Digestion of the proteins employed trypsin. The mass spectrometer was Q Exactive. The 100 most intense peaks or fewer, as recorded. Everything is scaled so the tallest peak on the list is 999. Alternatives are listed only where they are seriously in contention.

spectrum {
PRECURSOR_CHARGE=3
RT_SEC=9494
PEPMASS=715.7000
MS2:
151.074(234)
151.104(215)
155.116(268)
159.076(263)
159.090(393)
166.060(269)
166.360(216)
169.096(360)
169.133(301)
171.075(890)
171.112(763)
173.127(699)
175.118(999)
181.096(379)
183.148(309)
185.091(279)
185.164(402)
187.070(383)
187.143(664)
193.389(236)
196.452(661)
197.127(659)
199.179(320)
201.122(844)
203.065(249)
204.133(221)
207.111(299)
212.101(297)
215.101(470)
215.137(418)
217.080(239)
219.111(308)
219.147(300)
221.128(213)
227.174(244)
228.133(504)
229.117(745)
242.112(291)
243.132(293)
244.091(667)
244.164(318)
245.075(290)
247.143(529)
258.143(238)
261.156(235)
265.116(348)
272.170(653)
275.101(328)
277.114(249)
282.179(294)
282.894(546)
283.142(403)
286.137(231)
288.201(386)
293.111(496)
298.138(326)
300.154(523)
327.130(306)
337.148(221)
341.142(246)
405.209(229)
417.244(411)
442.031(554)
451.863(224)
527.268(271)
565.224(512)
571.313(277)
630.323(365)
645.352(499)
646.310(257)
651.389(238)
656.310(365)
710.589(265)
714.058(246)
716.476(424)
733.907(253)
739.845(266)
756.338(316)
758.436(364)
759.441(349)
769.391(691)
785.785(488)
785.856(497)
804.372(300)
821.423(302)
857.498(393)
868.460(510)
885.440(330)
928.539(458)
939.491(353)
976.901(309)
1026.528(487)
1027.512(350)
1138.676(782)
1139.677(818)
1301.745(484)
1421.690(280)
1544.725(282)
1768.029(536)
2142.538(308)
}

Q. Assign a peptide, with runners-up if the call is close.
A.
- [+42.0106]-AGADGDDSLYPIAVLIDELR (probable)

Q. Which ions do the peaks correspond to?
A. y1 175.118, y2 288.201, y3 417.244, y5 645.352, y6 758.436, y7 857.498, y8 928.539, y10 1138.676, y11 1301.745, b2 171.075, b3 242.112, y6 iso1 759.441, y10 iso1 1139.677

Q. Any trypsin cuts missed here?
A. No, none.